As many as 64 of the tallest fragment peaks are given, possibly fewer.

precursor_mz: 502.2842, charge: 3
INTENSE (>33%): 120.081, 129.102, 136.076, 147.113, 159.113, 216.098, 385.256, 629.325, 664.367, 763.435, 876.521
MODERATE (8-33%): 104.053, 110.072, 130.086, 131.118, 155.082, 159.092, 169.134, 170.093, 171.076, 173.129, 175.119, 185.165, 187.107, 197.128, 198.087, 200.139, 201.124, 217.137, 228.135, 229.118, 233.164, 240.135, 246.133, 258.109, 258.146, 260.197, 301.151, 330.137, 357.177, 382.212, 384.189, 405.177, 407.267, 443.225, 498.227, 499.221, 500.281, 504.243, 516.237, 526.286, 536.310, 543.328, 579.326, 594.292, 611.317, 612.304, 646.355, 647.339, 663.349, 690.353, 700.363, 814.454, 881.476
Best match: SVNTNILVQEFIK
Reliability: 0.99
Alternative assignments: none close
Chemical formula: C68H113N17O21
Precursor error: +0.7 ppm
Explained intensity: 63%
Bonds covered: 10 of 12
Precursor neutral mass: 1503.831 Da
Peak labels: 159.113 a2, 763.435 y6, 120.081 Imm-F, 629.325 b6, 129.102 y1-H2O, 664.367 y5, 216.098 int(NT), 147.113 y1, 876.521 y7, 536.310 y4, 647.339 y5-NH3, 130.086 y1-NH3, 187.107 b2, 543.328 y9-H2O++, 516.237 b5, 228.135 int(NI), 357.177 int(VQE), 611.317 b6-H2O, 504.243 int(VQEF), 407.267 y3, 498.227 b5-H2O, 612.304 b6-NH3, 260.197 y2, 405.177 int(QEF), 646.355 y5-H2O, 384.189 b4-H2O, 258.109 int(QE), 443.225 int(NTNI), 301.151 b3, 499.221 b5-NH3, 198.087 int(NT-H2O), 200.139 int(NI-CO)
Probable co-eluting peptide: TDLPVYIAEDPLR (3+), giving 175.119 y1, 385.256 y3, 500.281 y4, 526.286 b5, 700.363 y6

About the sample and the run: The sample was prepared from Maribacter sp. MAR_2009_72. Sample details: strain: MAR_2009_72 (DSM 29384); material: cells; medium: HaHa_100V with 0.3 g/L casamino acids; treatment: galactose; dose: 2 g/L; time: harvest at OD600 0.25. The protease here was trypsin. MS/MS on Q Exactive HF, fragmentation by HCD.